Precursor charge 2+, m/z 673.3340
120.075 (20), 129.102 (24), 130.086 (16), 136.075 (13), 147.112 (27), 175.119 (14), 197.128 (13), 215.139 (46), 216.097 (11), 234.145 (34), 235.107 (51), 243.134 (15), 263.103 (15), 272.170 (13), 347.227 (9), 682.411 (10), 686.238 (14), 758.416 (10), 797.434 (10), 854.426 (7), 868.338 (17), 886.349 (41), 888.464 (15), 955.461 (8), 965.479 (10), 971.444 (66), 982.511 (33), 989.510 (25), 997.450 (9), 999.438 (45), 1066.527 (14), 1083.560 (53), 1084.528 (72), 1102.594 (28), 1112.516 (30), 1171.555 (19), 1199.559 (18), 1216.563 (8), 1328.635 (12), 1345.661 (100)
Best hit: DFTNADLSILSK plus a sodium ion in place of a proton (+21.982 Da), site not determined (good)
Protein match: Cytosol aminopeptidase (g.22071, A0A1B6F9Z0)
Residues: 464-475
Observed mass: 1344.653 Da
Assigned peaks:
precursor+ 1345.66
a10+ 1084.53
a9+ 971.44
y10+ 1083.56
a2+ 235.11
b9+ 999.44
b8+ 886.35
y2+ 234.15
y9+ 982.51
b10+ 1112.52
y1+ 147.11
y1-H2O+ 129.10
a11+ 1171.56
b11+ 1199.56
b8-H2O+ 868.34
y1-NH3+ 130.09
b2+ 263.10
b6+ 686.24
y10-NH3+ 1066.53
TN internal 216.10
y9-NH3+ 965.48
y7+ 797.43
y3+ 347.23

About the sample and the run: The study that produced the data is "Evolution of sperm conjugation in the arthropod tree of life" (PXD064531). Recorded for this sample: organism: Cuerna striata; material: spermatostyles (pooled from several males); extract: SDS-PAGE gel slice, in-gel tryptic digest; fraction: gel slice 2. The protease here was trypsin. Instrument = Orbitrap Fusion Lumos.